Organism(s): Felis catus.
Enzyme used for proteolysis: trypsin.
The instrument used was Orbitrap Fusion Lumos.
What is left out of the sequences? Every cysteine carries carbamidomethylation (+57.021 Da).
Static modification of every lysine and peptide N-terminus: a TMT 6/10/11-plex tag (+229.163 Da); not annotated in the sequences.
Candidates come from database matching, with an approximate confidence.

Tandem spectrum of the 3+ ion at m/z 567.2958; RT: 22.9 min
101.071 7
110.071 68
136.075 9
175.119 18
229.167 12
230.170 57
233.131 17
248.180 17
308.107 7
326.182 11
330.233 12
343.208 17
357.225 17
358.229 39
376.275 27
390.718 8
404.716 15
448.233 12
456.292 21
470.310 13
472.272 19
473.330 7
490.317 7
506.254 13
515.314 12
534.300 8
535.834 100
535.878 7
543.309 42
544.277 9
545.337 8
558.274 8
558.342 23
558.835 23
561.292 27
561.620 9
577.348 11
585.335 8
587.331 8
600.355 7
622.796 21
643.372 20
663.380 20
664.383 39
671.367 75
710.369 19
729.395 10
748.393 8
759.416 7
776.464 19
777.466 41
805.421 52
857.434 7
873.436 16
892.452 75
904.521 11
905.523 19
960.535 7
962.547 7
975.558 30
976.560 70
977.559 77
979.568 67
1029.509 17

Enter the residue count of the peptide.
14 amino acid residues.

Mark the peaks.
101.071 [imm(Q)]; 110.071 [imm(H)]; 136.075 [imm(Y)]; 175.119 [y1]; 230.170 [whole tag]; 326.182 [y3-NH3]; 343.208 [y3]; 404.716 [b6++]; 448.233 [b7++]; 456.292 [y4]; 472.272 [b3]; 506.254 [y9-H2O++]; 515.314 [a4]; 543.309 [b4]; 558.274 [b9++]; 561.292 [precursor-H2O+++]; 561.620 [precursor-NH3+++]; 585.335 [y5]; 622.796 [b10++]; 643.372 [a5]; 671.367 [b5]; 748.393 [y6]; 805.421 [y7]; 892.452 [y8]; 1029.509 [y9]

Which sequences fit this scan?
GQGAQHSGYEIPAR
Match confidence: high

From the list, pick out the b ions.
b3, b4, b5, b6, b7, b9 and b10.

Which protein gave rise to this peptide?
Kinesin light chain (KLC4, A0ABI8AI97), residues 220 to 233.

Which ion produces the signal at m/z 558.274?
The peak at m/z 558.274 belongs to b9++, i.e. the first 9 residues (GQGAQHSGY), charge 2+.

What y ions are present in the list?
y1, y3, y4, y5, y6, y7, y8 and y9.